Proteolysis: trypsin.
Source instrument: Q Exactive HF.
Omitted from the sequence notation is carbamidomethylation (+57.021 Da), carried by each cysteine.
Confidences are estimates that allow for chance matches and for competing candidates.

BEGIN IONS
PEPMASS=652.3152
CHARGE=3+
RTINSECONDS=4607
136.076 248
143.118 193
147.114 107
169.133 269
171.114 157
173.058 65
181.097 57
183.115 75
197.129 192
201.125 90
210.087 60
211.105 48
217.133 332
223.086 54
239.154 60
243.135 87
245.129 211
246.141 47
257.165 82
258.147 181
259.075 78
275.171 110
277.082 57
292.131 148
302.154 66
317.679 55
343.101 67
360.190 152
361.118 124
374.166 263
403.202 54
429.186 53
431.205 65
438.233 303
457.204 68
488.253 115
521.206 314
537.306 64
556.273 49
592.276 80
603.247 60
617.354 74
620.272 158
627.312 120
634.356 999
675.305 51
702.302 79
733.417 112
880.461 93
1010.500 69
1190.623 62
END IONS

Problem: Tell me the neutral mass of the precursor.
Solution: 1953.924 Da, calculated as (m/z − 1.00728) × 3.

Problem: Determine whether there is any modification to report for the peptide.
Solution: Yes, oxidation on M11.

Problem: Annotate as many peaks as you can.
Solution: y1 at 147.114, y2 at 275.171, y3 at 438.233, y4 at 537.306, y5 at 634.356, y5++ at 317.679, y6 at 733.417, y7 at 880.461, y10++ at 627.312, b2 at 173.058, b4 at 361.118, b6 at 603.247, b7 at 702.302, y2-NH3 at 258.147, y3-NH3++ at 211.105, b4-H2O at 343.101, int. GI-CO at 143.118, int. VP-CO at 169.133, int. GI at 171.114, int. VP at 197.129, int. PF-CO at 217.133, int. IE at 243.135, int. PF at 245.129, int. YQ at 292.131, int. MGI at 302.154, int. PVY at 360.190, int. PVYQ at 488.253, int. PFEM[+15.9949] at 521.206, int. PFEM[+15.9949]V at 620.272, immonium Y at 136.076

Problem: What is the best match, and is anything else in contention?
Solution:
#1 GDMGIEVPFEM[+15.9949]VPVYQK (confidence 99%)

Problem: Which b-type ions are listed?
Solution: b2, b4, b6 and b7.